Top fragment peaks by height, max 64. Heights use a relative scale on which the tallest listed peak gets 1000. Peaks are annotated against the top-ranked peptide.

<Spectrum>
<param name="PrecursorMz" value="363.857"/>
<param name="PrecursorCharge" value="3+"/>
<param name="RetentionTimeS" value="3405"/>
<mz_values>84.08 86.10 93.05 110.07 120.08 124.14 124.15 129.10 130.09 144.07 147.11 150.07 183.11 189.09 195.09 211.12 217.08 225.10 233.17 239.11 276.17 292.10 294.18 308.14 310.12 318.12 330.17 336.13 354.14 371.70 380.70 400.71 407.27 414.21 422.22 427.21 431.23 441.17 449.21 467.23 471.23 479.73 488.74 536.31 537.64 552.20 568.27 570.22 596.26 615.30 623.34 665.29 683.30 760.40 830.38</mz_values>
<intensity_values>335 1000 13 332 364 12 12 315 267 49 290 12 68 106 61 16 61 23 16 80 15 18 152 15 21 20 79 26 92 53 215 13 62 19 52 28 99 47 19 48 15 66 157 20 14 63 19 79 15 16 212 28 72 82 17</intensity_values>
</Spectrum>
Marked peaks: {"imm. K-NH3": 84.08, "imm. L/I": 86.10, "imm. H": 110.07, "imm. F": 120.08, "y1-H2O+": 129.10, "y1-NH3+": 130.09, "y1+": 147.11, "int. DT-CO": 189.09, "int. TH-CO": 211.12, "int. DT": 217.08, "int. HS": 225.10, "int. TH": 239.11, "y2-H2O+": 276.17, "y2+": 294.18, "b3+": 330.17, "int. DTH-H2O": 336.13, "int. DTH": 354.14, "y6-H2O++": 371.70, "y6++": 380.70, "y3+": 407.27, "y7-H2O++": 422.22, "y7++": 431.23, "int. DTHS": 441.17, "b4-H2O+": 449.21, "b4+": 467.23, "y8-H2O++": 479.73, "y8++": 488.74, "y4+": 536.31, "y5+": 623.34, "b6-H2O+": 665.29, "b6+": 683.30, "y6+": 760.40}
Sequences that fit:
1) LDTHSELFK - firm
Calculated mass: 1088.5502 Da
Explained intensity: 89%
Residues the ladder does not order: none

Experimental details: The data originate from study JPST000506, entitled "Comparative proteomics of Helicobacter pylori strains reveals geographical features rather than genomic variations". The sample: organism: Helicobacter pylori. The peptides come from proteins digested with trypsin.